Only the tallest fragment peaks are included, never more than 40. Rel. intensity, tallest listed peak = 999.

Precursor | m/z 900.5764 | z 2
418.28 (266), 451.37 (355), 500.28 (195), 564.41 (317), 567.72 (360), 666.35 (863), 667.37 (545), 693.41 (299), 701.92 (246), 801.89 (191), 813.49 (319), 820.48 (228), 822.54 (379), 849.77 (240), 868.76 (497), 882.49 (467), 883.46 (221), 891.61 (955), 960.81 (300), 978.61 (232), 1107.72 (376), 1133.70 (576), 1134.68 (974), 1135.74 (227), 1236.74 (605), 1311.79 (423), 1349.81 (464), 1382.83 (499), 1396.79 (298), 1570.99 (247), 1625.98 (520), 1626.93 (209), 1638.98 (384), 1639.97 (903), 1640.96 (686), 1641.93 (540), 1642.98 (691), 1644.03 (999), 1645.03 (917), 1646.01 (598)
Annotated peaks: {"451.37": "y1", "564.41": "y2", "693.41": "y3", "822.54": "y4", "1311.79": "y6", "1382.83": "y7", "418.28": "b1", "978.61": "b4", "1107.72": "b5", "1236.74": "b6", "1349.81": "b7", "891.61": "p-H2O++"}
Proposed sequence: [TMTpro]-LAGK[TMTpro]EELK[TMTpro]
Confidence: confident, 99%
Alternative assignments: none
Modified residues: a TMTpro tag on the N-terminus, a TMTpro tag on K4 and a TMTpro tag on K8
Monoisotopic mass: 1799.1338 Da
Intensity explained: 28%
Protein match: Myosin light chain kinase, smooth muscle (Mylk, D3ZFU9)
Location: 1105-1112
Protein's organism: Rattus norvegicus
Measured neutral mass: 1799.138 Da

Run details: The sample was prepared from Rattus norvegicus. Recorded for this sample: strain: Sprague Dawley; material: supraoptic nucleus (neuronal cell bodies); group: treatments mixed within TMT plex: control and 48 h water deprivation; fraction: 13. Digestion of the proteins employed trypsin. Fragment spectra were generated by CID and measured on Orbitrap Fusion Lumos. The fragment scans are low resolution (about ±0.5 m/z).